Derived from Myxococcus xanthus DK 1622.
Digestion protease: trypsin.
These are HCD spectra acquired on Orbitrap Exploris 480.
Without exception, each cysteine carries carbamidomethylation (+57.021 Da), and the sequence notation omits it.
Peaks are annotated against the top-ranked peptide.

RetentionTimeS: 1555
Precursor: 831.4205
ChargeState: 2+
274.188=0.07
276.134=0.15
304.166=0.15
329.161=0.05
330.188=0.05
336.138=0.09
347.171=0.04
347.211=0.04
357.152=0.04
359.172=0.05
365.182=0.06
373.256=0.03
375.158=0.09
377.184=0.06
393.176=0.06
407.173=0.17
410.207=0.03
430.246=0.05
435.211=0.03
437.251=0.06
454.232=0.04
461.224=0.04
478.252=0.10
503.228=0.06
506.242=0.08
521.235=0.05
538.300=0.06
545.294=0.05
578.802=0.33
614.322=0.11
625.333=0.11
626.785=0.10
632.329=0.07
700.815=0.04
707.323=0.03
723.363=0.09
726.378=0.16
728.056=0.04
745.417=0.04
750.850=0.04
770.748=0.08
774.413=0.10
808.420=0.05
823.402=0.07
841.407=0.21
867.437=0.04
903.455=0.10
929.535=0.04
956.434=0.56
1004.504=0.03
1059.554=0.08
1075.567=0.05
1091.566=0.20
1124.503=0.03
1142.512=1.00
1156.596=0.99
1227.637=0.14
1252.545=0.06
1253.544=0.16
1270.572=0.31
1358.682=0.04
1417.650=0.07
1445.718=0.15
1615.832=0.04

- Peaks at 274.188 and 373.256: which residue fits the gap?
  The step is 99.068; valine (V) has residue mass 99.068 and matches it.

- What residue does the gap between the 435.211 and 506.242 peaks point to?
  The difference is 71.031, which corresponds to alanine (A), residue mass 71.037.

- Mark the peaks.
  274.188 (y2); 304.166 (b3); 336.138 (internal-GFM); 373.256 (y3); 407.173 (internal-GFMA); 435.211 (b4); 478.252 (a5); 506.242 (b5); 578.802 (y11++); 614.322 (y12++); 774.413 (y7); 903.455 (y8); 1059.554 (y10); 1156.596 (y11); 1227.637 (y12); 1358.682 (y13)

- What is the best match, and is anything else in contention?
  {"VGFMAPGVEGQTDVVR": "near certain, 99%"}
Further peaks fit a co-eluting peptide: GSTFQWDDTSTYVR (2+), giving 393.176 (b4); 437.251 (y3); 521.235 (b5); 538.300 (y4); 625.333 (y5); 726.378 (y6); 841.407 (y7); 956.434 (y8); 1142.512 (y9); 1270.572 (y10); 1417.650 (y11)